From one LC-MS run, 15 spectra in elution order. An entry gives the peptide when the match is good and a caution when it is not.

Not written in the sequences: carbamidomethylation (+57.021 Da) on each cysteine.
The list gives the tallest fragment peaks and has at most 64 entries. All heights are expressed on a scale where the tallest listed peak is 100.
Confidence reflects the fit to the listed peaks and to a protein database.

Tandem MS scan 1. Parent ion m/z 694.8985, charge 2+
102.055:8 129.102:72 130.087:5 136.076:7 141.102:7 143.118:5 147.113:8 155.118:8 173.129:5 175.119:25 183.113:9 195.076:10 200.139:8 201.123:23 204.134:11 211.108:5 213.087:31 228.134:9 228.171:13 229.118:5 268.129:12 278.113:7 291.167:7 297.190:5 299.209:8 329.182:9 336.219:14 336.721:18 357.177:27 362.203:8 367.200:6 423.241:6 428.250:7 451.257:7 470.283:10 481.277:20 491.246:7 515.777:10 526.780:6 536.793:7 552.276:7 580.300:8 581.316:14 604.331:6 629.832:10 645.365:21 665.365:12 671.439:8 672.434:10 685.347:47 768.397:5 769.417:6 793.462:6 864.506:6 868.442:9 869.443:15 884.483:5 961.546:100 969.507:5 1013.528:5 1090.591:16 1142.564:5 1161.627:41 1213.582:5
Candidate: VKAEPAKIETFR
Conf.: 0.99
Alternative assignments: n/a
Mass error: +0.1 ppm; Measured neutral mass: 1387.782 Da
Annotation: immonium E at 102.06, y(1)+ at 175.12, b(2)+ at 228.17, internal-PAK at 297.19, b(3)+ at 299.21, internal-KAE at 329.18, y(3)+ at 423.24, b(4)+ at 428.25, y(8)++ at 481.28, y(9)-H2O++ at 536.79, y(4)+ at 552.28, y(10)++ at 581.32, y(11)++ at 645.37, y(5)+ at 665.37, y(6)+ at 793.46, y(8)+ at 961.55, y(9)+ at 1090.59, y(10)+ at 1161.63

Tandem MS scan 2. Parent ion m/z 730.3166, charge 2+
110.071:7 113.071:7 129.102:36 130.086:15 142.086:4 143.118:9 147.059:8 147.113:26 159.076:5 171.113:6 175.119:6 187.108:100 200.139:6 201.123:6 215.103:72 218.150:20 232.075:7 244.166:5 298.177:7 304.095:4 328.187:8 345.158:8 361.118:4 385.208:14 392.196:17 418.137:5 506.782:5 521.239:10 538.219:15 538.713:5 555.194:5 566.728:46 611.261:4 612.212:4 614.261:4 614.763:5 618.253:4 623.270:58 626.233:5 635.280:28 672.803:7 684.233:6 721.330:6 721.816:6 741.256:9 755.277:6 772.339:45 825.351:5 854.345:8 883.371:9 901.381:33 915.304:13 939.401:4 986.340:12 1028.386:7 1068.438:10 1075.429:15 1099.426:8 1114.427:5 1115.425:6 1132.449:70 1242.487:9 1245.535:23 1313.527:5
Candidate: not identified
Measured neutral mass: 1458.619 Da

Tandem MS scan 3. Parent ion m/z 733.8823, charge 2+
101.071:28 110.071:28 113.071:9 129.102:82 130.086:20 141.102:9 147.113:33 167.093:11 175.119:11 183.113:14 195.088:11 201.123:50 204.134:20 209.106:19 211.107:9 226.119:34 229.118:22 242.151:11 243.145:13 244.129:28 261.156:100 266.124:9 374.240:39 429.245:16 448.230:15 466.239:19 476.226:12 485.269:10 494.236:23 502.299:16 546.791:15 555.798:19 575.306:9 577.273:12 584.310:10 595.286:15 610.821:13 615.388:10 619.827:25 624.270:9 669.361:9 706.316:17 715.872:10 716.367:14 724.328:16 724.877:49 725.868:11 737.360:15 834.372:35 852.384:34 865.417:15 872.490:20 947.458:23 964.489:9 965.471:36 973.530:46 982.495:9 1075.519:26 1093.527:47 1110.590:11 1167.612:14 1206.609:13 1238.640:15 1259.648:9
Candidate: EVAGHTEQLQINK
Conf.: 0.99
Alternative assignments: n/a
Mass error: -1.7 ppm; Species: Equus caballus; Measured neutral mass: 1465.750 Da
Annotation: immonium Q at 101.07, immonium H at 110.07, y(1)-H2O+ at 129.10, y(1)-NH3+ at 130.09, y(1)+ at 147.11, internal-GH-CO at 167.09, internal-GH at 195.09, a(2)+ at 201.12, b(2)-H2O+ at 211.11, b(2)+ at 229.12, internal-QL at 242.15, y(2)-H2O+ at 243.15, y(2)-NH3+ at 244.13, y(2)+ at 261.16, internal-AGH at 266.12, y(3)+ at 374.24, a(5)+ at 466.24, b(5)-H2O+ at 476.23, y(4)-NH3+ at 485.27, b(5)+ at 494.24, y(4)+ at 502.30, y(9)-H2O++ at 546.79, y(9)++ at 555.80, y(10)-H2O++ at 575.31, b(6)-H2O+ at 577.27, y(10)++ at 584.31, b(6)+ at 595.29, y(11)-H2O++ at 610.82, y(5)+ at 615.39, y(11)++ at 619.83, y(12)++ at 669.36, b(7)-H2O+ at 706.32, b(7)+ at 724.33, prec-H2O++ at 724.88, b(8)-H2O+ at 834.37, b(8)+ at 852.38, y(7)+ at 872.49, b(9)-H2O+ at 947.46, b(9)+ at 965.47, y(8)+ at 973.53, b(10)-H2O+ at 1075.52, b(10)+ at 1093.53, y(9)+ at 1110.59, y(10)+ at 1167.61, b(11)+ at 1206.61, y(11)+ at 1238.64

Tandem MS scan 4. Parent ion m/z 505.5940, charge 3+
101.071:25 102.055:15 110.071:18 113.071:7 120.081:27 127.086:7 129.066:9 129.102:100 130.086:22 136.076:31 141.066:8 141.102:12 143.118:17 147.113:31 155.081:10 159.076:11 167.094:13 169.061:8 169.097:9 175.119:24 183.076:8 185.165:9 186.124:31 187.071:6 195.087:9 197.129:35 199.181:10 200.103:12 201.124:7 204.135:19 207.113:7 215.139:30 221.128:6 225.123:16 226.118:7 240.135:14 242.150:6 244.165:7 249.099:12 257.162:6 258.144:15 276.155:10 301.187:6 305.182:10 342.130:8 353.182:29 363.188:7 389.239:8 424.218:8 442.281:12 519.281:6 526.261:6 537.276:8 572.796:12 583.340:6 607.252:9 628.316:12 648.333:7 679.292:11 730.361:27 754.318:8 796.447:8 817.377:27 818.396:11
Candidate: ELQAAGKSPEDIEK
Conf.: 0.90
Alternative assignments: n/a
Mass error: -1.5 ppm; Measured neutral mass: 1513.760 Da
Annotation: immonium Q at 101.07, a(1)+ at 102.06, y(1)-H2O+ at 129.10, y(1)-NH3+ at 130.09, y(1)+ at 147.11, internal-AAG at 200.10, a(2)+ at 215.14, b(2)-H2O+ at 225.12, internal-AGK at 257.16, y(2)-H2O+ at 258.14, y(2)+ at 276.16, internal-PED at 342.13, b(3)-H2O+ at 353.18, y(3)+ at 389.24, b(4)-H2O+ at 424.22, y(10)++ at 537.28, y(11)++ at 572.80, y(12)-NH3++ at 628.32, y(6)+ at 730.36

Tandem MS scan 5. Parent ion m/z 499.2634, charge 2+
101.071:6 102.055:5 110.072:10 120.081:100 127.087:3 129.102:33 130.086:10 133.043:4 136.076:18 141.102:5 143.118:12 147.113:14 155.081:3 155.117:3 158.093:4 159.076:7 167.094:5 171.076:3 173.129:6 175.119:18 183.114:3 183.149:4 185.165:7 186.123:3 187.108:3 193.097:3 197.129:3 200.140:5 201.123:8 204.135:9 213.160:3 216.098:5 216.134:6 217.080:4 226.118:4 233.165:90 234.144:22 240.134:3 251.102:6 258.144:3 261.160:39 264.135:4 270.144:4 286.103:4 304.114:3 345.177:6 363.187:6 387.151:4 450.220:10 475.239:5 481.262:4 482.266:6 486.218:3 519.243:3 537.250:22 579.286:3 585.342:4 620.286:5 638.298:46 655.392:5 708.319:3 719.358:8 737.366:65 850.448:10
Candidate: FLVTSSESK
Conf.: 0.99
Alternative assignments: n/a
Mass error: -0.5 ppm; Measured neutral mass: 996.512 Da
Annotation: immonium E at 102.06, immonium F at 120.08, y(1)-H2O+ at 129.10, y(1)-NH3+ at 130.09, y(1)+ at 147.11, internal-VT-CO at 173.13, internal-VT-H2O at 183.11, internal-LV-CO at 185.17, internal-VT at 201.12, internal-LV at 213.16, y(2)-H2O+ at 216.13, internal-SE at 217.08, a(2)+ at 233.17, y(2)+ at 234.14, b(2)+ at 261.16, internal-SSE-H2O at 286.10, internal-SSE at 304.11, y(3)-H2O+ at 345.18, y(3)+ at 363.19, y(4)+ at 450.22, y(5)-H2O+ at 519.24, y(5)+ at 537.25, y(6)-H2O+ at 620.29, y(6)+ at 638.30, y(7)-H2O+ at 719.36, y(7)+ at 737.37, y(8)+ at 850.45

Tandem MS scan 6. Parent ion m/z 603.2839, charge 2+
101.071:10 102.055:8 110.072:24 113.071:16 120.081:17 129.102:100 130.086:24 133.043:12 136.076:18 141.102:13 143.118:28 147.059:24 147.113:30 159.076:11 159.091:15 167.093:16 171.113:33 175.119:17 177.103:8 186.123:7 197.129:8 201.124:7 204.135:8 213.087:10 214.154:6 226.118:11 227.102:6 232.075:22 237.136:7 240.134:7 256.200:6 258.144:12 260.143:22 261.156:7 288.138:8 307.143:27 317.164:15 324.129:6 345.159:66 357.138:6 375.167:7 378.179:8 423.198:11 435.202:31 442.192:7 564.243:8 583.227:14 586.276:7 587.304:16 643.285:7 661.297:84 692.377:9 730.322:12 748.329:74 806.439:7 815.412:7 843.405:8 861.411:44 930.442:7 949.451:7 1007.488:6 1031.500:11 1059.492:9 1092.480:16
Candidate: no peptide assigned
Measured neutral mass: 1204.553 Da

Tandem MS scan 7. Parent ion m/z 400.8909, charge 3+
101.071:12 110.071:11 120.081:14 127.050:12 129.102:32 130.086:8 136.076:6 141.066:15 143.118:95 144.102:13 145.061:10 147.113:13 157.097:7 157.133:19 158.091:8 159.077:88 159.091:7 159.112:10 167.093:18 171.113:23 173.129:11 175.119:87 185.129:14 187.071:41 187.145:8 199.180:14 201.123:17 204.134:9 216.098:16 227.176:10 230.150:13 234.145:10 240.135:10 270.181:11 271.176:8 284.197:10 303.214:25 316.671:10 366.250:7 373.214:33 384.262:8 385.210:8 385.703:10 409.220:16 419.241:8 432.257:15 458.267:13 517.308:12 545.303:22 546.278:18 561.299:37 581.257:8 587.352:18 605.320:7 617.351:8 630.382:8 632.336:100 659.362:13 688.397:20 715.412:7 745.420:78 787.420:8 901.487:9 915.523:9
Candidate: DAVGILAEEKR
Conf.: 0.99
Alternative assignments: n/a
Mass error: -0.1 ppm; Measured neutral mass: 1199.651 Da
Annotation: internal-VG-CO at 129.10, internal-AV-CO at 143.12, internal-VG at 157.10, internal-LA-CO at 157.13, y(1)-NH3+ at 158.09, a(2)+ at 159.08, internal-AV at 171.11, y(1)+ at 175.12, internal-LA at 185.13, b(2)+ at 187.07, internal-IL-CO at 199.18, internal-IL at 227.18, internal-VGI at 270.18, internal-GIL at 284.20, y(2)+ at 303.21, y(5)++ at 316.67, y(6)++ at 373.21, y(3)+ at 432.26, y(8)++ at 458.27, y(4)+ at 561.30, y(5)+ at 632.34, y(6)+ at 745.42, y(8)+ at 915.52

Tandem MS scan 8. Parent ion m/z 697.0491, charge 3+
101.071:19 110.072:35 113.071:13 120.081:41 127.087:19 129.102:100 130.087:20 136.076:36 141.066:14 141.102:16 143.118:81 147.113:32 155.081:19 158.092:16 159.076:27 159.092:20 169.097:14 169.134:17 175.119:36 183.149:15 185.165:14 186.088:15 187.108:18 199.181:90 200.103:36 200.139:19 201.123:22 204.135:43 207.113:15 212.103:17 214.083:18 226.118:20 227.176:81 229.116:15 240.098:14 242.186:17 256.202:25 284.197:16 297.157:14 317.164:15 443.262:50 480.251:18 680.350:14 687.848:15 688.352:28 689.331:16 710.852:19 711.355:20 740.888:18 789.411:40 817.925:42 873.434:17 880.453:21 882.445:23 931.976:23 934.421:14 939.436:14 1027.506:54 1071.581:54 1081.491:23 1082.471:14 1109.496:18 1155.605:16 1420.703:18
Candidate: LLVEGPPEVKPEETQPQAK
Conf.: 0.90
Alternative assignments: n/a
Mass error: +7.3 ppm; Species: Equus caballus; Measured neutral mass: 2088.125 Da
Annotation: immonium Q at 101.07, y(1)-H2O+ at 129.10, y(1)-NH3+ at 130.09, y(1)+ at 147.11, a(2)+ at 199.18, y(2)-H2O+ at 200.14, y(2)-NH3+ at 201.12, b(2)+ at 227.18, internal-PQA at 297.16, y(4)+ at 443.26, y(13)++ at 740.89, y(14)++ at 789.41, y(15)++ at 817.93, y(16)-H2O++ at 873.43, y(16)++ at 882.45, y(17)++ at 931.98, y(9)+ at 1027.51, y(10)+ at 1155.61

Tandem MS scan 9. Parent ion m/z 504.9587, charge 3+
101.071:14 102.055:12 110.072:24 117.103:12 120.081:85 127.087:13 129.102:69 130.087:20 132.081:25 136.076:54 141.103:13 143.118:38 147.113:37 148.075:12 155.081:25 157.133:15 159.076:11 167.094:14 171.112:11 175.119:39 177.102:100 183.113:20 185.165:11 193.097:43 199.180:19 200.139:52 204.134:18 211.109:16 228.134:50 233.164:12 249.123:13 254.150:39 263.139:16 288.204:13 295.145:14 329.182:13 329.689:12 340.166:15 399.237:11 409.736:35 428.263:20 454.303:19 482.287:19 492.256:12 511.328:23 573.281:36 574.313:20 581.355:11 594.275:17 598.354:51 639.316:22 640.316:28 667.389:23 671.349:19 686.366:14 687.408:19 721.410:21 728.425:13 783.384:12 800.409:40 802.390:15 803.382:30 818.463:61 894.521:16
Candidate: NITPGVLPPAHAIGR
Conf.: 0.90
Alternative assignments: n/a
Mass error: -2.0 ppm; Species: Equus caballus; Measured neutral mass: 1511.854 Da
Annotation: immonium H at 110.07, y(1)+ at 175.12, a(2)+ at 200.14, b(2)-NH3+ at 211.11, b(2)+ at 228.13, b(3)+ at 329.18, y(4)-NH3+ at 399.24, y(8)++ at 409.74, y(7)+ at 721.41, y(8)+ at 818.46

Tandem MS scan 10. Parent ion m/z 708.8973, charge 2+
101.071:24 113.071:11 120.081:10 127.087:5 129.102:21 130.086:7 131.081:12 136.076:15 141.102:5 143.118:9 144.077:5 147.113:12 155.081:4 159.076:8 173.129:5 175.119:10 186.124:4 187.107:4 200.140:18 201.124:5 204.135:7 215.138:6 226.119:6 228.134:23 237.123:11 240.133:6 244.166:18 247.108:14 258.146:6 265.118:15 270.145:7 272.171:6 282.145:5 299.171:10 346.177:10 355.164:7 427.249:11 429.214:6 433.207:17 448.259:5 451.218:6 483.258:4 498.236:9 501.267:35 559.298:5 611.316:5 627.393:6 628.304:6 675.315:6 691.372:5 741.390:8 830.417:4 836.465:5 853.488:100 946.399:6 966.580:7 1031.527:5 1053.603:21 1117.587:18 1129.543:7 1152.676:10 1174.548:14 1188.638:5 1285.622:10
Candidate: YTVSIPENLKPR
Conf.: 0.99
Alternative assignments: n/a
Mass error: +2.0 ppm; Species: Equus caballus; Measured neutral mass: 1415.780 Da
Annotation: immonium Y at 136.08, y(1)+ at 175.12, a(2)+ at 237.12, b(2)-H2O+ at 247.11, b(2)+ at 265.12, y(2)+ at 272.17, b(3)-H2O+ at 346.18, y(7)++ at 427.25, b(4)-H2O+ at 433.21, b(4)+ at 451.22, y(5)+ at 627.39, y(7)-NH3+ at 836.47, y(7)+ at 853.49, y(8)+ at 966.58, y(9)+ at 1053.60, y(10)+ at 1152.68

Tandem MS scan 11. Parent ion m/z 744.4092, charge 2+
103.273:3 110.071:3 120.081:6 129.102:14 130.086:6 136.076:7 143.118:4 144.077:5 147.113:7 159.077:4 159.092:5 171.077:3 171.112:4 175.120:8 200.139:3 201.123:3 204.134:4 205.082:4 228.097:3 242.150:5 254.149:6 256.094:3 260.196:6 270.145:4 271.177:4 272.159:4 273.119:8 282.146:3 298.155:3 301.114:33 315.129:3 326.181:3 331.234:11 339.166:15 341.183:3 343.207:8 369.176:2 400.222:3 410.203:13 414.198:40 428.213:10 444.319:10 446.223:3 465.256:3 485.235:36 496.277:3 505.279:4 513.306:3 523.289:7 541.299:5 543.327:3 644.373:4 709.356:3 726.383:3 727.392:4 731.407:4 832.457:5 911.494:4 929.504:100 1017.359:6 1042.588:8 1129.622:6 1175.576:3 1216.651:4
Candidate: LGTSSLPTSTSLPAR
Conf.: 0.99
Alternative assignments: n/a
Mass error: +3.2 ppm; Species: Equus caballus; Measured neutral mass: 1486.804 Da
Annotation: a(2)+ at 143.12, b(2)+ at 171.11, y(1)+ at 175.12, b(3)-H2O+ at 254.15, b(3)+ at 272.16, y(3)-NH3+ at 326.18, b(4)-H2O+ at 341.18, y(3)+ at 343.21, b(5)-H2O+ at 428.21, b(5)+ at 446.22, y(9)++ at 465.26, b(6)-H2O+ at 541.30, y(5)+ at 543.33, y(6)+ at 644.37, y(7)+ at 731.41, y(8)+ at 832.46, y(9)-H2O+ at 911.49, y(9)+ at 929.50, y(10)+ at 1042.59, y(11)+ at 1129.62, y(12)+ at 1216.65

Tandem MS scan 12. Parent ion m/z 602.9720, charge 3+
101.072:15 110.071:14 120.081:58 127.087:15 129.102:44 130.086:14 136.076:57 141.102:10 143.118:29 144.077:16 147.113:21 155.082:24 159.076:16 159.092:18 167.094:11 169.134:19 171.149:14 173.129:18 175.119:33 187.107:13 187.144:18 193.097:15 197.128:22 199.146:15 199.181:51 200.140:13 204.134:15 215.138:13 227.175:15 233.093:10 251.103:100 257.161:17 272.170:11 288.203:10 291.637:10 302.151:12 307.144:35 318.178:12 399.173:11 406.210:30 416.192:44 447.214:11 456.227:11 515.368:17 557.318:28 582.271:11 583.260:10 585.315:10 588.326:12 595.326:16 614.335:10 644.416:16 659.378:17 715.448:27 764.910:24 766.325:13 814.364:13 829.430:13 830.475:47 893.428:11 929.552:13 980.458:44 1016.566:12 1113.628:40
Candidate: DYPGFNPSVDAEVIRK
Conf.: 0.99
Alternative assignments: n/a
Mass error: -0.4 ppm; Species: Equus caballus; Measured neutral mass: 1805.894 Da
Annotation: immonium F at 120.08, y(1)-H2O+ at 129.10, y(1)-NH3+ at 130.09, immonium Y at 136.08, y(1)+ at 147.11, y(3)-NH3++ at 200.14, a(2)+ at 251.10, internal-PGF at 302.15, internal-PGFN at 416.19, y(4)+ at 515.37, y(10)++ at 557.32, y(11)++ at 614.34, y(5)+ at 644.42, y(6)+ at 715.45, y(14)++ at 764.91, y(7)+ at 830.48, y(8)+ at 929.55, y(9)+ at 1016.57, y(10)+ at 1113.63

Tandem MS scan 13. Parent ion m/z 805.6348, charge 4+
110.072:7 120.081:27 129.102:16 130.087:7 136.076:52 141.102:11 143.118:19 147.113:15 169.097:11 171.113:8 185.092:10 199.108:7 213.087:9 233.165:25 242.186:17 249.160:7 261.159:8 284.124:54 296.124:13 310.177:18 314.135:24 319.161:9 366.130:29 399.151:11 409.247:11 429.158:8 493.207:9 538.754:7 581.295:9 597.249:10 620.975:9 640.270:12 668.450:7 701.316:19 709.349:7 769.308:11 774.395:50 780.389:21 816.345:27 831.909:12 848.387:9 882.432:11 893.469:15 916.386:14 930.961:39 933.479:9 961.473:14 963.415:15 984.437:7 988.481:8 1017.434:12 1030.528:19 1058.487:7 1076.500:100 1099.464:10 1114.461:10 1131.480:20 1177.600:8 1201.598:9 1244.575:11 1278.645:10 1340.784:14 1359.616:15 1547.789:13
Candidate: LFDNRDSLDPADPTDPTATFHLAQGDVYK
Conf.: 0.99
Alternative assignments: n/a
Mass error: -1.7 ppm; Species: Equus caballus; Measured neutral mass: 3218.510 Da
Annotation: immonium H at 110.07, immonium F at 120.08, y(1)-H2O+ at 129.10, y(1)-NH3+ at 130.09, immonium Y at 136.08, internal-PA-CO at 141.10, y(1)+ at 147.11, internal-PA at 169.10, internal-PT-CO at 171.11, internal-DP-CO at 185.09, internal-PT at 199.11, internal-DP at 213.09, a(2)+ at 233.17, b(2)+ at 261.16, internal-DPA at 284.12, internal-DPT-H2O at 296.12, y(2)+ at 310.18, internal-DPT at 314.14, internal-DPAD at 399.15, y(3)+ at 409.25, internal-DPTD at 429.16, b(9)++ at 538.75, y(5)+ at 581.30, internal-PADPTD at 597.25, y(17)+++ at 620.98, y(6)+ at 709.35, y(14)++ at 774.40, y(7)+ at 780.39, y(15)++ at 831.91, b(7)+ at 848.39, y(16)++ at 882.43, y(8)+ at 893.47, y(17)++ at 930.96, a(8)+ at 933.48, b(8)+ at 961.47, y(18)++ at 988.48, y(9)+ at 1030.53, b(9)-H2O+ at 1058.49, b(9)+ at 1076.50, y(10)+ at 1177.60, y(11)+ at 1278.65, b(12)+ at 1359.62, y(14)+ at 1547.79

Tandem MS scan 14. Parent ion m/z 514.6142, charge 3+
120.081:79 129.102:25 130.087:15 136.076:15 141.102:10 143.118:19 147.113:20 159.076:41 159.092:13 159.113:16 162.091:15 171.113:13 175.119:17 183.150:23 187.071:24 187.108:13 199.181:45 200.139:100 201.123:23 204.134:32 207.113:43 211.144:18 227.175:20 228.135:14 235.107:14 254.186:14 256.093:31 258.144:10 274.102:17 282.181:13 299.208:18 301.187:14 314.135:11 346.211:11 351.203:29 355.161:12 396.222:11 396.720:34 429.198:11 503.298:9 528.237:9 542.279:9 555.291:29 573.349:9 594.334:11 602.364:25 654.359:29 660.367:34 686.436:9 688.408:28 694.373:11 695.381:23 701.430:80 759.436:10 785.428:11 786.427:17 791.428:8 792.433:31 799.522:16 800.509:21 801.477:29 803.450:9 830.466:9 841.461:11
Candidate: NDGAAVLAAVSNIAQK
Conf.: 0.90
Alternative assignments: n/a
Mass error: -0.1 ppm; Measured neutral mass: 1540.821 Da
Annotation: y(1)-H2O+ at 129.10, y(1)-NH3+ at 130.09, y(1)+ at 147.11, y(2)-NH3+ at 258.14, y(3)+ at 346.21, b(6)+ at 528.24, y(6)+ at 660.37, y(7)+ at 759.44, y(8)+ at 830.47

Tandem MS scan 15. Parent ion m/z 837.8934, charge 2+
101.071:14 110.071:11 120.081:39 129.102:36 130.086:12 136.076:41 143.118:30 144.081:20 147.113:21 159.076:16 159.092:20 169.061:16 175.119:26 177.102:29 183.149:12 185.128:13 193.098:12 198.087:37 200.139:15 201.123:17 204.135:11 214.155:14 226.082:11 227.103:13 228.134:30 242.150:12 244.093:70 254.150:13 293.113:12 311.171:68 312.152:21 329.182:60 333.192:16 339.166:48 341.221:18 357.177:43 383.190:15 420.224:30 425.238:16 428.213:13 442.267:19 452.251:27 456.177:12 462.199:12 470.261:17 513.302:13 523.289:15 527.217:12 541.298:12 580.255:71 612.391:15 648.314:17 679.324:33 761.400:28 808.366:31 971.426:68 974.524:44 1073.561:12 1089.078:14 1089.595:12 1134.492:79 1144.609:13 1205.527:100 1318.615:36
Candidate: EGGLLAYYEVCSWK
Conf.: 0.99
Alternative assignments: n/a
Mass error: -2.2 ppm; Measured neutral mass: 1673.772 Da
Annotation: y(1)-H2O+ at 129.10, y(1)-NH3+ at 130.09, immonium Y at 136.08, y(1)+ at 147.11, a(2)+ at 159.08, immonium W at 159.09, b(2)-H2O+ at 169.06, internal-LA at 185.13, b(3)-H2O+ at 226.08, internal-GGL at 228.13, b(3)+ at 244.09, internal-YE at 293.11, a(4)+ at 329.18, y(2)+ at 333.19, b(4)-H2O+ at 339.17, internal-GGLL at 341.22, b(4)+ at 357.18, y(3)+ at 420.22, a(5)+ at 442.27, b(5)-H2O+ at 452.25, internal-YYE at 456.18, b(5)+ at 470.26, a(6)+ at 513.30, b(6)-H2O+ at 523.29, internal-AYYE at 527.22, b(6)+ at 541.30, y(4)+ at 580.26, y(5)+ at 679.32, y(6)+ at 808.37, y(7)+ at 971.43, y(8)+ at 1134.49, y(9)+ at 1205.53, y(10)+ at 1318.62

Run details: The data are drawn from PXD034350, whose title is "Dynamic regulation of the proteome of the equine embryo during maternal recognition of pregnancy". The sample under study is from Equus caballus. Embryo samples concentrated on 10K Amicon filters, short SDS-PAGE, in-gel reduction, alkylation, LysC and trypsin digestion; nano-LC on a 50 cm C18 EasySpray column coupled to a Q Exactive HF-X, data-dependent acquisition, MaxQuant analysis. Sample details: material: embryo (conceptus). The sample was digested using trypsin. Frag. method: HCD.